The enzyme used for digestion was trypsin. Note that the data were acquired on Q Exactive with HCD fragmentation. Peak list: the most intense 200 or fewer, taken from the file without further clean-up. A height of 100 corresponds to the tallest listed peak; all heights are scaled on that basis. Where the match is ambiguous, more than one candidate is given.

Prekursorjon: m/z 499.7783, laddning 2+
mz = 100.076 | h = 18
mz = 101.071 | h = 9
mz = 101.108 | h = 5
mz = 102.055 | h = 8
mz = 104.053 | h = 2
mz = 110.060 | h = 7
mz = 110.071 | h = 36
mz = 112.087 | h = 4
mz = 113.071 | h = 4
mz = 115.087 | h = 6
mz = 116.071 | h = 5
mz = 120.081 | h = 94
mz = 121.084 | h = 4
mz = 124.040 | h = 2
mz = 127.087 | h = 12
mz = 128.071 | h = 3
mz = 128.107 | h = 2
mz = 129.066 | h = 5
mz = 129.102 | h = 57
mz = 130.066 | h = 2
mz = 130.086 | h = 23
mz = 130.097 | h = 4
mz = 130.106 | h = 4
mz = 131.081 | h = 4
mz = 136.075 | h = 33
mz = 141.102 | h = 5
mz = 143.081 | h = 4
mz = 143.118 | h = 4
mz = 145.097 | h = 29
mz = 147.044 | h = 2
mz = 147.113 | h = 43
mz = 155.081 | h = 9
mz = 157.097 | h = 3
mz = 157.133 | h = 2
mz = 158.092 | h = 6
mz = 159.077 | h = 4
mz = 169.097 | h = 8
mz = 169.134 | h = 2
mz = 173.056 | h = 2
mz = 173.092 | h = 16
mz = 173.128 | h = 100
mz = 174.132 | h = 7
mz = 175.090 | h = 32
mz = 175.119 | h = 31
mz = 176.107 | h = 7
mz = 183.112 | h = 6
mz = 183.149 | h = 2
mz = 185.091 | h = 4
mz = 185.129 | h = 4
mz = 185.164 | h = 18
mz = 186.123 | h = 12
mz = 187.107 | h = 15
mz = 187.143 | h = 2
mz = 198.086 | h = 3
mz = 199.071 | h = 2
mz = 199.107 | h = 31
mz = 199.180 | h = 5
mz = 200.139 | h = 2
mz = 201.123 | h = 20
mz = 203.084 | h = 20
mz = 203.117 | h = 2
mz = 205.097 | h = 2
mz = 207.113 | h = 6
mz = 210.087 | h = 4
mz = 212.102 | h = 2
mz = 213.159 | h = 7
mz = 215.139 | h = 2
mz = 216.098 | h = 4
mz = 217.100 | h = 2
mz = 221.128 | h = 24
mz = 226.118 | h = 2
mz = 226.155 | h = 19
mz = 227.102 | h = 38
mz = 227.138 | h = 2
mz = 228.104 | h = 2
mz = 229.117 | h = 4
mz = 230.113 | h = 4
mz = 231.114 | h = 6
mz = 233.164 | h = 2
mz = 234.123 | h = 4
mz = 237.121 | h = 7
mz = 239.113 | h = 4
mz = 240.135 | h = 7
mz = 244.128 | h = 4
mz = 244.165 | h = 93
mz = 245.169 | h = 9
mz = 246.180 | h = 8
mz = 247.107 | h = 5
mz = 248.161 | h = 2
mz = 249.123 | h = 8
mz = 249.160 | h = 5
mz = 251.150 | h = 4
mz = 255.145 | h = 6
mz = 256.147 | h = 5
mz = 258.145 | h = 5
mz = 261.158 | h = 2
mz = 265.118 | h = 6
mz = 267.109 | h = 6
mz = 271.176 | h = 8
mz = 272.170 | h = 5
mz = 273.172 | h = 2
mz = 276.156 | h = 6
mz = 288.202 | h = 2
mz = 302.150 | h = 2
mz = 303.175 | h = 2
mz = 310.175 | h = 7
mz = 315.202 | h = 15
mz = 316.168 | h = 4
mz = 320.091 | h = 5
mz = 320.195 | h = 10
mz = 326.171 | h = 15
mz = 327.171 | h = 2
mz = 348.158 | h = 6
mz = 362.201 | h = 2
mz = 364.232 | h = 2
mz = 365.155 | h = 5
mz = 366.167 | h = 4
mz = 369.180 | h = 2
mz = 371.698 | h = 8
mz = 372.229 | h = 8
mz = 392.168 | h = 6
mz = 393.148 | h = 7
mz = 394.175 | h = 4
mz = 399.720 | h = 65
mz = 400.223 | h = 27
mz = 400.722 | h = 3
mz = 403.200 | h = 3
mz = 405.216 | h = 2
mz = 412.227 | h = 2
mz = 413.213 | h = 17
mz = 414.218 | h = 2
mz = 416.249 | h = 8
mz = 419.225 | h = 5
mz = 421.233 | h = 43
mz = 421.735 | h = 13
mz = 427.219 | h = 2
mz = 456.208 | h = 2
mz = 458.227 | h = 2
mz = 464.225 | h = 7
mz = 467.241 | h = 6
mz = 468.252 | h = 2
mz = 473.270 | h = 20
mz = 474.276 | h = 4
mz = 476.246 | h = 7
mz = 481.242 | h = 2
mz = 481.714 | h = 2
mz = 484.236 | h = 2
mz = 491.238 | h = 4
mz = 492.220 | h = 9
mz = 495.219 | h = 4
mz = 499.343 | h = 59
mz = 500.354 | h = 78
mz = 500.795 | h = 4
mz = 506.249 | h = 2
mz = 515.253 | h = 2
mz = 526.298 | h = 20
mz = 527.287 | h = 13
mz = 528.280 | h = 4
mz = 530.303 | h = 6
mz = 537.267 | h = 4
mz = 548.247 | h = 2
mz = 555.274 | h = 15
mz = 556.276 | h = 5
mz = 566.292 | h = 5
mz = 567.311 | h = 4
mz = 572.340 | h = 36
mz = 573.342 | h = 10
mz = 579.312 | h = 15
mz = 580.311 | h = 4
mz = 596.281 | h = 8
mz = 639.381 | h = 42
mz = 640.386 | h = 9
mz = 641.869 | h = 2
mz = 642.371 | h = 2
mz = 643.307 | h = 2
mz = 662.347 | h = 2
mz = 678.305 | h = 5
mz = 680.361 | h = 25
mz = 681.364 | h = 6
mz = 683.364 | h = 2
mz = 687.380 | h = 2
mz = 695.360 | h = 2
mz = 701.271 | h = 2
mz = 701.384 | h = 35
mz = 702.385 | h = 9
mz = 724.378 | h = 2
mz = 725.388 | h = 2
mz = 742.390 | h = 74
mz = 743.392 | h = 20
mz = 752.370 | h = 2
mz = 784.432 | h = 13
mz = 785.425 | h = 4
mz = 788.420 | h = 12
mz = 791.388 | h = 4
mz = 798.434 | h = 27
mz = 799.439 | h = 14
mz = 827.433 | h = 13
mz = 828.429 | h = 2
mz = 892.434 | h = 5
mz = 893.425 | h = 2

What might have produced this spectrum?
SLPEVTGAPK 99%

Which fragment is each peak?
[(147.113, "y1+"), (244.165, "y2+"), (315.202, "y3+"), (473.270, "y5+"), (572.340, "y6+"), (701.384, "y7+"), (798.434, "y8+"), (399.720, "y8++"), (201.123, "b2+"), (427.219, "b4+"), (129.102, "y1-H2O+"), (130.086, "y1-NH3+"), (226.155, "y2-H2O+"), (227.138, "y2-NH3+"), (683.364, "y7-H2O+"), (183.112, "b2-H2O+"), (173.128, "a2+"), (212.102, "int TGA-H2O"), (226.118, "int GAP"), (230.113, "int TGA"), (240.135, "int VTG-H2O"), (258.145, "int VTG"), (326.171, "int PEV"), (484.236, "int PEVTG"), (555.274, "int PEVTGA"), (101.108, "imm. K"), (102.055, "imm. E"), (174.132, "a2+ M+1"), (245.169, "y2+ M+1"), (327.171, "int PEV M+1"), (400.223, "y8++ M+1"), (400.722, "y8++ M+2"), (474.276, "y5+ M+1"), (556.276, "int PEVTGA M+1"), (573.342, "y6+ M+1"), (702.385, "y7+ M+1"), (799.439, "y8+ M+1")]

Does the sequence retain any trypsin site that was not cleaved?
Zero.

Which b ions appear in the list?
b2 and b4.

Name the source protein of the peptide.
Chromatin assembly factor 1, p180 subunit (Caf1-180, Q9W3D1), residues 475 to 484; it is shared, with other genes numbering 1.